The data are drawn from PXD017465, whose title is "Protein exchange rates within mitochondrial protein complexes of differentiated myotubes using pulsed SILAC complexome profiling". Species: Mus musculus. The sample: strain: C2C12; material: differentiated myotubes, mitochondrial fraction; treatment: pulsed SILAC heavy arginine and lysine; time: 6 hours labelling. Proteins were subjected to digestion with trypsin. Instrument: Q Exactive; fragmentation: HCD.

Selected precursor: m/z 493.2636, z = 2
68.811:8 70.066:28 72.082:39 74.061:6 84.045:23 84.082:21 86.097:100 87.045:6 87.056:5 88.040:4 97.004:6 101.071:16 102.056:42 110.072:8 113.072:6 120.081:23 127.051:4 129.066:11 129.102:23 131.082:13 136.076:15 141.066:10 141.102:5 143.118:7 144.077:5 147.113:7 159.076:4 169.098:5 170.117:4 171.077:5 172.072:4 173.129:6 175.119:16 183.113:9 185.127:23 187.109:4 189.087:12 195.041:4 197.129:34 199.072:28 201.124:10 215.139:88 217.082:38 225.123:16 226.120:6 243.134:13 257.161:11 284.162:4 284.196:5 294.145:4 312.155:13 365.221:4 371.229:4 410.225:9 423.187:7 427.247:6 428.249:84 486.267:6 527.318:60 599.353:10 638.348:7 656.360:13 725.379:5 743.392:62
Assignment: ELSEVGSVR[+10.0083]
Assignment confidence: 0.99
Other contenders: none
Modified residues: a heavy SILAC label on R9
Calculated monoisotopic mass: 984.5115 Da
Mass error: +1.1 ppm
Share of listed intensity explained: 65%
Source protein: Plectin (Plec, Q9QXS1)
Location: 3484-3492
Taxon: Mus musculus
Neutral mass: 984.513 Da
Ions assigned:
  72.082 imm V
  84.045 imm E-H2O
  86.097 imm L/I
  102.056 a1
  169.098 internal-SV-H2O
  173.129 internal-LS-CO
  183.113 internal-LS-H2O
  185.127 y1
  187.109 internal-SV
  189.087 internal-SE-CO
  199.072 internal-SE-H2O
  201.124 internal-LS
  215.139 a2
  217.082 internal-SE
  225.123 b2-H2O
  243.134 b2
  284.196 y2
  312.155 b3-H2O
  371.229 y3
  428.249 y4
  527.318 y5
  638.348 y6-H2O
  656.360 y6
  725.379 y7-H2O
  743.392 y7